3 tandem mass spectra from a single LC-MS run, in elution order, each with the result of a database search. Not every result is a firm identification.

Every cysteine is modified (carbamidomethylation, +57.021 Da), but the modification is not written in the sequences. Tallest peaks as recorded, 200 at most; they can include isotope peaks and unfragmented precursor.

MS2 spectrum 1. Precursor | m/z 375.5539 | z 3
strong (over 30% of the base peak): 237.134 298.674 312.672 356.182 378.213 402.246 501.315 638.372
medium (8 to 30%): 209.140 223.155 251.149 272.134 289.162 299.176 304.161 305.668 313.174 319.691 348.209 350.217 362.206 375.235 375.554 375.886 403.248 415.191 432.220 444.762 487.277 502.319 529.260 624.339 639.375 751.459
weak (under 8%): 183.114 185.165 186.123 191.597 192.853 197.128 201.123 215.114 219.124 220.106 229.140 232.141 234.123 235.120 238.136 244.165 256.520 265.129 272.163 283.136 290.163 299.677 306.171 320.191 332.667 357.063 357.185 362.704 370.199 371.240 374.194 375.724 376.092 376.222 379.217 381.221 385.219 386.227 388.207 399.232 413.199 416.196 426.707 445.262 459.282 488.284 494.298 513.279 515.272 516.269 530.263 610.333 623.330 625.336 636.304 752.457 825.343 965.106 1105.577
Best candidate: HVHLHVLGGR (0.99)
Elemental formula: C50H81N19O11
Calculated mass: 1123.6363 Da
Matched intensity: 67%
Organism: Homo sapiens
Annotation: 209.140 -> a2+, 215.114 -> y2-NH3+, 219.124 -> b2-H2O+, 223.155 -> internal HL-CO, 232.141 -> y2+, 237.134 -> b2+, 238.136 -> b2+ isotope, 251.149 -> internal HL, 272.134 -> y3-NH3+, 289.162 -> y3+, 290.163 -> y3+ isotope, 312.672 -> b5++, 313.174 -> b5++ isotope, 319.691 -> y6++, 320.191 -> y6++ isotope, 350.217 -> internal VHL, 356.182 -> b3-H2O+, 357.185 -> b3-H2O+ isotope, 362.206 -> b6++, 362.704 -> b6++ isotope, 375.554 -> parent+++, 375.886 -> parent+++ isotope, 376.222 -> parent+++ 2nd isotope, 385.219 -> y4-NH3+, 388.207 -> internal HLH, 402.246 -> y4+, 403.248 -> y4+ isotope, 444.762 -> y8++, 445.262 -> y8++ isotope, 459.282 -> a4+, 487.277 -> b4+, 488.284 -> b4+ isotope, 494.298 -> y9++, 501.315 -> y5+, 502.319 -> y5+ isotope, 624.339 -> b5+, 638.372 -> y6+, 639.375 -> y6+ isotope, 751.459 -> y7+, 752.457 -> y7+ isotope

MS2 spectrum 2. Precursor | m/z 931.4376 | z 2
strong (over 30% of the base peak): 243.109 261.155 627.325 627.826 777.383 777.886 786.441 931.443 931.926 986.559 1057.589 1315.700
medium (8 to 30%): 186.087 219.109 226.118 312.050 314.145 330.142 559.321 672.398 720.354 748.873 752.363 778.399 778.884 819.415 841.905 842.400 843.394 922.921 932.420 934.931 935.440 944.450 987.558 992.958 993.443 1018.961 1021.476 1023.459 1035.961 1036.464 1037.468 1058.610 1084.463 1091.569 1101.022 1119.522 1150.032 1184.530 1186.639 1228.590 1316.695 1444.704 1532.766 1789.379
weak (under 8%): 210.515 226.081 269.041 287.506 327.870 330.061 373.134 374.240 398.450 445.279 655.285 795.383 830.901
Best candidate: SGGQSEEEASINLNAINK as its M+1 isotope (0.70); alternatively SGGQ[Deamidated]SEEEASINLNAINK (0.20)
A deamidated peptide is hard to tell from a heavier isotope of the unmodified one.
Organism: Homo sapiens
Annotation under the best match: 243.109 -> internal GGQ, 261.155 -> y2+, 330.142 -> b4+, 374.240 -> y3+, 445.279 -> y4+, 559.321 -> y5+, 672.398 -> y6+, 786.441 -> y7+, 986.559 -> y9+, 987.558 -> y9+ isotope, 1057.589 -> y10+, 1186.639 -> y11+, 1315.700 -> y12+, 1316.695 -> y12+ isotope, 1444.704 -> y13+

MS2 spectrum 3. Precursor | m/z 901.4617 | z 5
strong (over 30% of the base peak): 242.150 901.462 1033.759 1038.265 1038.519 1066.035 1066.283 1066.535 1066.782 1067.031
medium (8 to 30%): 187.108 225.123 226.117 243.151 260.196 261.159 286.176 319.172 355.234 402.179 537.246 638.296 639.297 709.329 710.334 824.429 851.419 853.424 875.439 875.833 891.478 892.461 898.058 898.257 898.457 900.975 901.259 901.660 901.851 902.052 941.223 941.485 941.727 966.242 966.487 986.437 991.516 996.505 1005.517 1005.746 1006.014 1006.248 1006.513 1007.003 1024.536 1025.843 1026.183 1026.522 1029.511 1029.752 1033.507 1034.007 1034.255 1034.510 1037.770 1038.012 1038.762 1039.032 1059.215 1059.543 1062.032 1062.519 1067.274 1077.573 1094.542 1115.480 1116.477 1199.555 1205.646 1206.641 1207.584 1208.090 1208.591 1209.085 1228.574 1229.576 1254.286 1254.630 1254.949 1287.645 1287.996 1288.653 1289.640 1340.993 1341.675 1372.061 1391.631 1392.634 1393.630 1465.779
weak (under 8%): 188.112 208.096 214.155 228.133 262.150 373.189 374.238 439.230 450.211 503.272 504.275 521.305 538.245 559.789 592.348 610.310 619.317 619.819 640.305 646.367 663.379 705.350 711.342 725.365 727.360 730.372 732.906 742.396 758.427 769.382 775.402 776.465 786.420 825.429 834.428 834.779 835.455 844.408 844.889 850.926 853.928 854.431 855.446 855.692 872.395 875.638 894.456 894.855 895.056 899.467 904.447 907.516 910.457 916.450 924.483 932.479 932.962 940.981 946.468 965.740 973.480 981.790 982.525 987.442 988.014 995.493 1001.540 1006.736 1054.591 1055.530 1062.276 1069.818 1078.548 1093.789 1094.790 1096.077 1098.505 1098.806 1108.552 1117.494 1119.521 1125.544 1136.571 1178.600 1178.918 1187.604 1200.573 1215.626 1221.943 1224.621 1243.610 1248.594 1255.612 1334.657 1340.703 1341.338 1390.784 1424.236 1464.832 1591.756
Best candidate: LQIQCVVEDDKVGTDLLEEEITKFEEHVQSVDIAAFNKI as its M+1 isotope (0.80); alternatively LQIQ[Deamidated]CVVEDDKVGTDLLEEEITKFEEHVQSVDIAAFNKI (0.10)
Organism: Homo sapiens
Annotation under the best match: 214.155 -> a2+, 225.123 -> b2-NH3+, 242.150 -> b2+, 243.151 -> b2+ isotope, 260.196 -> y2+, 261.159 -> y4++, 355.234 -> b3+, 374.238 -> y3+, 504.275 -> y4-NH3+, 521.305 -> y4+, 592.348 -> y5+, 663.379 -> y6+, 705.350 -> b12-H2O++, 725.365 -> b6-NH3+, 742.396 -> b6+, 776.465 -> y7+, 824.429 -> b7-NH3+, 825.429 -> b7-NH3+ isotope, 891.478 -> y8+, 898.457 -> b16-H2O++, 901.259 -> parent^5, 901.462 -> parent^5 isotope, 901.660 -> parent^5 2nd isotope, 988.014 -> y17++, 1025.843 -> y27+++, 1026.183 -> y27+++ isotope, 1026.522 -> y27+++ 2nd isotope, 1029.511 -> y18-H2O++, 1038.519 -> y18++, 1077.573 -> y10+, 1205.646 -> y11+, 1206.641 -> y11+ isotope, 1215.626 -> y21-NH3++, 1254.286 -> y33+++, 1254.630 -> y33+++ isotope, 1255.612 -> b22-H2O++

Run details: The biological material was derived from Homo sapiens. The sample: material: cell lysate tryptic digest; method: 1D RP UHPLC-MS/MS, 360 min gradient. These are HCD spectra.